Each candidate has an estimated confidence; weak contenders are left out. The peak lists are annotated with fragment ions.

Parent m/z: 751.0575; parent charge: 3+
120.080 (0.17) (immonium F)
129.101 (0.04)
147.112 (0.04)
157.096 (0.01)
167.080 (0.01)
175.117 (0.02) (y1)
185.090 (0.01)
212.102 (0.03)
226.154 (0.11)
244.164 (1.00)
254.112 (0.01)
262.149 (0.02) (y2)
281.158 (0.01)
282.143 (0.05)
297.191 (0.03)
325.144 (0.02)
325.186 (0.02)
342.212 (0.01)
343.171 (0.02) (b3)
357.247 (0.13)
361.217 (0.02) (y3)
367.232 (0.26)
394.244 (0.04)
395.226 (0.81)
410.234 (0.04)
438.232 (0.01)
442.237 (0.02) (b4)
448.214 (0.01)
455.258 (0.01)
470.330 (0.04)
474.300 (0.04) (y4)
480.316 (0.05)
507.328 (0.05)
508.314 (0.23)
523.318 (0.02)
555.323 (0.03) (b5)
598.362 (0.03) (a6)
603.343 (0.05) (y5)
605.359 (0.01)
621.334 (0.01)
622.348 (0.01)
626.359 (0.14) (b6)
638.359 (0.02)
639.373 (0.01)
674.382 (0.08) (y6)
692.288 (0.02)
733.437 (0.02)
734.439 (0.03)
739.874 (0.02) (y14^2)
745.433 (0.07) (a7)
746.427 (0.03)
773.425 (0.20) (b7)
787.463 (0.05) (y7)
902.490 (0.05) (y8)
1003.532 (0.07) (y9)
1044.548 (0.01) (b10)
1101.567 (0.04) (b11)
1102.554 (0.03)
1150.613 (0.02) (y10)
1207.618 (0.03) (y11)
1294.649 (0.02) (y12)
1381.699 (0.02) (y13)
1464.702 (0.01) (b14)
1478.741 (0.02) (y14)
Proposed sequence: RADVLAFPSSGFTDLAEIVSR, probability 99%
Modifications: none | Intensity explained: 28% | Cleavages seen: 18 of 20 | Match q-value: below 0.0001 | Source protein: Patatin-like phospholipase domain-containing protein 6 (PNPLA6, Q8IY17)

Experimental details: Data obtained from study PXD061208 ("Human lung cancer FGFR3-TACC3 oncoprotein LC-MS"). In terms of species, the sample is from Homo sapiens. The sample: strain: A549; material: cell lysate immunoprecipitate; extract: anti-FLAG immunoprecipitation. Enzyme used for proteolysis: trypsin. Spectra from Orbitrap Exploris 480, fragmentation method HCD.